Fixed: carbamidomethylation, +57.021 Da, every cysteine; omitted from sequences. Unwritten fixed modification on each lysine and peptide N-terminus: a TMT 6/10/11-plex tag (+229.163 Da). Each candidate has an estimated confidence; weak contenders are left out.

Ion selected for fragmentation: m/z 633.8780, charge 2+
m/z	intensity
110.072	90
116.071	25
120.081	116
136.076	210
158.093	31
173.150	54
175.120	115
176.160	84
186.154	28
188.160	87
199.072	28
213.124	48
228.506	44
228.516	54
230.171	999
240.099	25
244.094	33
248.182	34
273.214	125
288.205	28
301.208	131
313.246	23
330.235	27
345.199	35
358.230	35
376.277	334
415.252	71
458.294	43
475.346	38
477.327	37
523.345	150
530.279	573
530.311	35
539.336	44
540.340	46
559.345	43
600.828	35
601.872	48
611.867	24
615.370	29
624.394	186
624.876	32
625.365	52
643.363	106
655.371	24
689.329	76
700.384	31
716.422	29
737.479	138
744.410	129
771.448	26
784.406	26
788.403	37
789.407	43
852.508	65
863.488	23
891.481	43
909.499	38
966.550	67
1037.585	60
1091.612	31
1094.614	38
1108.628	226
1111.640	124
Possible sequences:
* ANDITFK [99%]
Chemical formula: C52[13C]8H97N11[15N]2O16; Calculated mass: 1265.7385 Da; Precursor mass error: +2.3 ppm; Share of listed intensity explained: 59%; Bond coverage: 6 of 6; Organism: Saccharomyces cerevisiae; Cleavage: one end was not made by the enzyme; Order not shown by the fragments: none
Peak labels: 230.171 = intact tag, 530.279 = b3, 376.277 = y1, 624.394 = y3, 523.345 = y2, 737.479 = y4, 301.208 = b1, 744.410 = b5, 273.214 = a1, 120.081 = imm(F), 643.363 = b4, 415.252 = b2, 966.550 = y6, 852.508 = y5, 625.365 = p-17^2+, 891.481 = b6, 624.876 = p-18^2+, 615.370 = a4, 863.488 = a6

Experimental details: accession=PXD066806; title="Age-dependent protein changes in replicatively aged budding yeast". The sample originates from Saccharomyces cerevisiae. The sample: strain: BY4743 (diploid); material: isolated nuclei. Proteins were proteolysed with trypsin. The peptides were measured on Q Exactive.